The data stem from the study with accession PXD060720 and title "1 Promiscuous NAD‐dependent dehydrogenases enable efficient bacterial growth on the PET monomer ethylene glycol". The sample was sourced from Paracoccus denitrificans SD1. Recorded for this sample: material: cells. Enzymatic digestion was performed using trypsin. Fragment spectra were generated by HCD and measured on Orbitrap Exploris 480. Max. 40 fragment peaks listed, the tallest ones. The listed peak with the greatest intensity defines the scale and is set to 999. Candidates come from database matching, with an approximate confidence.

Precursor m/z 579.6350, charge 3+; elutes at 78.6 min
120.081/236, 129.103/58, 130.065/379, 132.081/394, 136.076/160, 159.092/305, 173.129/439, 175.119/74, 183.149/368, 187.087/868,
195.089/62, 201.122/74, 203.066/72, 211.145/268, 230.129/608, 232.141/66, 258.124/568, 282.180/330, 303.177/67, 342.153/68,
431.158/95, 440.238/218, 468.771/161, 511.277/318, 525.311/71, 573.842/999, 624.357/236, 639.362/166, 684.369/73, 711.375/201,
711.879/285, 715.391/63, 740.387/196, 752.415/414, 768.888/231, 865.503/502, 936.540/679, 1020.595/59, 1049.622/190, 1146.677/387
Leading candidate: AWSDMPIAIQLAHAGR
Assignment confidence: confident
Could also be: n/a
Modifications: none; Theoretical neutral mass: 1735.8828 Da; Bonds covered: 13 of 15; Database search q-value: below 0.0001; From protein: NADH:flavin oxidoreductase/NADH oxidase (Pden_0720, A1AZY8); Protein positions: 93-108; Order not fixed by the main ion series: A1-W2, S3-D4
Peak assignments: 175.12: y1 +R, 232.14: y2 +G, 303.18: y3 +A, 440.24: y4 +H, 511.28: y5 +A, 624.36: y6 +L, 752.42: y7 +Q, 865.50: y8 +I, 936.54: y9 +A, 468.77: y9 2+, 1049.62: y10 +I, 525.31: y10 2+, 1146.68: y11 +P, 573.84: y11 2+, 639.36: y12 2+ +M, 740.39: y14 2+ +SD, 258.12: b2 +AW, 230.13: a2, 183.15: internal PI-CO, 203.07: internal SD, 211.15: internal PI, 282.18: internal PIA, 431.16: internal SDMP, 159.09: imm. W